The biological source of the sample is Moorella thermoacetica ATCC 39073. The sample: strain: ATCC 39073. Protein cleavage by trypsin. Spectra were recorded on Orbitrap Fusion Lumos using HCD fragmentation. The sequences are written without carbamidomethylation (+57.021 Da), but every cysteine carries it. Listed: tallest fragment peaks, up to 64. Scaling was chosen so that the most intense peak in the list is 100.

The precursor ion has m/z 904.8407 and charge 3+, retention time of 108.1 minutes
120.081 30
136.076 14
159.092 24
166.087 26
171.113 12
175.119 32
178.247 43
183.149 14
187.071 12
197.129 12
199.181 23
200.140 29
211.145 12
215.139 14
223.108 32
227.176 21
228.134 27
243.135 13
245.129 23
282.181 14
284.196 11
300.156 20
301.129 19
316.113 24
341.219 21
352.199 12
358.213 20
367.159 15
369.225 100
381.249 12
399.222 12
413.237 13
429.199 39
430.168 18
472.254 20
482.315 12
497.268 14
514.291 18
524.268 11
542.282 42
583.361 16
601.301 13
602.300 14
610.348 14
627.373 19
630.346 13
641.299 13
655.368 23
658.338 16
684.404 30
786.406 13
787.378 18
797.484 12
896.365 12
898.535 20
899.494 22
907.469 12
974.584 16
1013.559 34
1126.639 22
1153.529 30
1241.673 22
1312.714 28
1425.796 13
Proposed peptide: NLIGAFYQPLAVIADLDTLTTLPPR [confident, 99%]
PTMs: none; Formula: C126H202N30O36; Calculated mass: 2711.4898 Da; Precursor mass error: +3.9 ppm; Bonds covered: 15 of 24; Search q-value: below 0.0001; Measured neutral mass: 2711.500 Da; Order taken from the database: N1-L2, G4-Q8, P9-V12
Peak identities: immonium F 120.081 | immonium Y 136.076 | y1+ 175.119 | a2+ 200.140 | b2+ 228.134 | int(PLA) 282.181 | int(LIG) 284.196 | int(IAD) 300.156 | b3+ 341.219 | y3-NH3+ 352.199 | y3+ 369.225 | int(PLAV) 381.249 | int(VIAD) 399.222 | int(IADL) 413.237 | y4+ 482.315 | y5+ 583.361 | y6+ 684.404 | y7+ 797.484 | y8+ 898.535 | b8+ 907.469 | y9+ 1013.559 | y10+ 1126.639 | y11+ 1241.673 | y12+ 1312.714 | y13+ 1425.796